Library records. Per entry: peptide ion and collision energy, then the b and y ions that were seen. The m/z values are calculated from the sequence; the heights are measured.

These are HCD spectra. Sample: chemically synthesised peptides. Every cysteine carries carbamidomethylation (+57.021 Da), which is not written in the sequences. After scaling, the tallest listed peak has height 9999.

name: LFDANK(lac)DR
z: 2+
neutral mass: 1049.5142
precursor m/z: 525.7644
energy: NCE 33
175.12: 1254 y1
261.16: 773 b2
290.15: 405 y2
338.17: 33 y5(2+)
376.19: 551 b3
395.69: 24 y6(2+)
469.22: 168 y7(2+)
490.26: 503 y3
561.27: 68 b5
604.30: 1395 y4
675.34: 3442 y5
790.37: 9999 y6
937.44: 2932 y7

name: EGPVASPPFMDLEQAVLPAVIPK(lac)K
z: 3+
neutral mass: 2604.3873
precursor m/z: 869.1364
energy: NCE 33
147.11: 1421 y1
187.07: 513 b2
347.23: 642 y2
383.19: 977 b4
412.77: 1648 y7(2+)
444.28: 9999 y3
454.23: 1323 b5
541.26: 1409 b6
557.37: 1555 y4
656.43: 506 y5
727.47: 729 y6
824.52: 5258 y7
937.61: 1198 y8
1013.48: 821 b10
1036.68: 832 y9
1128.50: 1743 b11
1241.59: 1938 b12
1370.63: 551 b13

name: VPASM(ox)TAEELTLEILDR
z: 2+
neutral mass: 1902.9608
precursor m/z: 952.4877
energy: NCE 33
175.12: 9999 y1
197.13: 7157 b2
268.17: 3549 b3
290.15: 1521 y2
355.20: 2739 b4
403.23: 2817 y3
502.23: 1406 b5
516.31: 4143 y4
645.36: 3269 y5
758.44: 3457 y6
859.49: 6620 y7
902.95: 5346 y16(2+)
932.40: 1097 b9
972.57: 7861 y8
1101.61: 8998 y9
1230.66: 9550 y10
1301.69: 9774 y11
1402.74: 9770 y12
1549.78: 1459 y13
1636.81: 1274 y14
1707.85: 2181 y15

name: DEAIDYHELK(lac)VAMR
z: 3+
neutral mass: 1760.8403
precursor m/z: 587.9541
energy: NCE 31
175.12: 9999 y1
245.08: 7294 b2
306.16: 621 y2
316.11: 3137 b3
377.20: 1683 y3
429.20: 294 b4
476.26: 1615 y4
528.29: 2798 y8(2+)
609.82: 3315 y9(2+)
667.33: 2308 y10(2+)
676.38: 1144 y5
693.33: 433 b11(2+)
723.87: 1821 y11(2+)
728.85: 149 b12(2+)
759.39: 2912 y12(2+)
789.47: 2046 y6
823.91: 103 y13(2+)
918.51: 3403 y7
1055.57: 805 y8
1218.63: 301 y9
1333.66: 532 y10

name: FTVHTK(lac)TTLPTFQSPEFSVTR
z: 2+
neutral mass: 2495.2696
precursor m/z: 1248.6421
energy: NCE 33
175.12: 2085 y1
249.12: 586 b2
462.27: 1323 y4
485.25: 2800 b4
586.30: 2944 b5
609.34: 2502 y5
786.41: 1460 b6
835.43: 2519 y7
887.46: 859 b7
922.46: 1650 y8
1075.05: 703 y18(2+)
1101.59: 1059 b9
1197.59: 890 y10
1395.69: 9999 y12
1508.77: 1211 y13
1609.82: 1765 y14
1710.87: 1660 y15
1910.99: 904 y16

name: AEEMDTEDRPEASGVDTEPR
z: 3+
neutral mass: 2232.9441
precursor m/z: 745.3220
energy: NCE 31
175.12: 9999 y1
201.09: 7890 b2
272.17: 7065 y2
330.13: 5327 b3
461.17: 308 b4
502.26: 5258 y4
576.20: 487 b5
579.28: 64 y11(2+)
587.74: 446 b10(2+)
617.29: 2688 y5
652.26: 296 b11(2+)
657.33: 1828 y12(2+)
714.84: 2246 y13(2+)
773.38: 204 y7
779.36: 499 y14(2+)
806.29: 1263 b7
829.88: 2712 y15(2+)
887.40: 5981 y16(2+)
931.45: 1014 y9
952.92: 4375 y17(2+)
1017.44: 5751 y18(2+)
1030.42: 123 b19(2+)
1060.49: 49 y10
1077.42: 347 b9
1157.54: 1726 y11

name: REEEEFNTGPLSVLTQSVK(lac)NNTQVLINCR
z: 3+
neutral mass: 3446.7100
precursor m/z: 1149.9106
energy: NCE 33
175.12: 8466 y1
415.19: 1913 b3
673.28: 4223 b5
934.39: 5131 b7
1035.44: 3576 b8
1092.46: 9999 b9
1389.63: 3545 b12
1488.70: 4565 b13
1601.78: 2398 b14
1646.31: 2649 y28(2+)